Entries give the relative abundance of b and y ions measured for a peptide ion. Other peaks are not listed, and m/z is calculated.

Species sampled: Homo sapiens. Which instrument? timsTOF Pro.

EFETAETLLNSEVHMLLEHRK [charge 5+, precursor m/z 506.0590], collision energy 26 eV
440.273 460 y3
532.295 80 y8²⁺
569.315 999 y4
581.829 866 y9²⁺
682.399 928 y5
746.888 486 y12²⁺
795.484 619 y6
803.430 928 y13²⁺
859.972 521 y14²⁺
926.524 495 y7

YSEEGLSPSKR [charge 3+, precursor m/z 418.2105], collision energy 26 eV
303.214 281 y2
390.246 264 y3
487.299 301 y4
501.764 396 y9²⁺
566.209 479 b5
574.331 999 y5
687.415 206 y6
744.436 252 y7
873.479 425 y8

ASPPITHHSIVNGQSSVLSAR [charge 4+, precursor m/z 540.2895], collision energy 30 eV
333.188 523 y3
421.219 308 b8²⁺
446.272 999 y4
545.341 296 y5
570.812 476 b11²⁺
632.373 558 y6
656.344 511 b13²⁺
719.405 679 y7
720.373 360 b14²⁺
847.463 598 y8
903.484 238 y17²⁺

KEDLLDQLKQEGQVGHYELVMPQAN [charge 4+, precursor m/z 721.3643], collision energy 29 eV
429.209 818 y4
560.250 482 y5
606.335 999 b10²⁺
714.367 379 b6
955.509 715 b8
1056.024 629 b18²⁺
1227.620 310 b21²⁺

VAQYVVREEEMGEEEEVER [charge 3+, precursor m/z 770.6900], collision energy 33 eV
299.171 385 b3
403.230 548 y3
462.235 548 b4
473.261 599 b8²⁺
532.273 792 y4
554.235 718 y9²⁺
561.303 621 b5
602.304 577 b10²⁺
661.315 385 y5
667.824 348 b11²⁺
696.335 377 b12²⁺
760.856 747 b13²⁺
790.358 414 y6
816.473 444 b7
825.849 466 y13²⁺
875.383 444 y14²⁺
919.400 407 y7
924.918 999 y15²⁺
976.422 910 y8
1003.954 599 b17²⁺
1006.449 621 y16²⁺
1070.479 340 y17²⁺
1105.997 422 y18²⁺
1107.462 355 y9
1203.600 392 b10
1236.505 141 y10

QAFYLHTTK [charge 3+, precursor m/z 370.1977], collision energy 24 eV
248.160 743 y2
300.179 646 y5²⁺
347.171 293 b3
349.208 443 y3
381.711 834 y6²⁺
455.245 586 y7²⁺
486.267 488 y4
599.351 706 y5
762.414 999 y6
909.483 278 y7

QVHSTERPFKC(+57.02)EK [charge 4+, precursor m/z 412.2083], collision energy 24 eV
341.661 999 b6²⁺
436.186 487 y3
452.225 519 b4
547.277 474 y8²⁺
564.281 392 y4
750.357 651 b12²⁺
808.402 278 y6

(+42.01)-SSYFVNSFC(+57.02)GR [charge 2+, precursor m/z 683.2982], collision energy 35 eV
527.214 435 b4
539.240 253 y4
626.282 173 b5
740.314 999 y6
740.325 111 b6
839.383 253 y7

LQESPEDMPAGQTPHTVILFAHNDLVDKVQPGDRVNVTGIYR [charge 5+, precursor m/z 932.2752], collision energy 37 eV
242.150 448 b2
371.193 324 b3
458.225 448 b4
673.862 999 y12²⁺
684.320 260 b6
737.892 415 y13²⁺
787.426 448 y14²⁺
799.347 363 b7
851.473 383 y15²⁺
908.987 545 y16²⁺
930.387 415 b8
958.521 311 y17²⁺
1015.063 500 y18²⁺
1023.004 383 b19²⁺
1072.577 707 y19²⁺
1098.477 58 b10
1129.598 357 y20²⁺

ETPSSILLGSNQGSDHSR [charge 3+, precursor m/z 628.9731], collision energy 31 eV
393.678 999 y7²⁺
399.210 455 y3
415.182 654 b4
494.216 375 y9²⁺
502.214 73 b5
514.237 478 y4
522.726 551 y10²⁺
579.268 279 y11²⁺
601.269 485 y5
615.298 140 b6
635.810 940 y12²⁺
658.290 485 y6
692.352 970 y13²⁺
728.383 66 b7
735.868 639 y14²⁺
779.384 639 y15²⁺
786.349 411 y7
827.911 470 y16²⁺
898.488 294 b9
900.392 536 y8
987.424 213 y9
1044.445 154 y10
1157.529 287 y11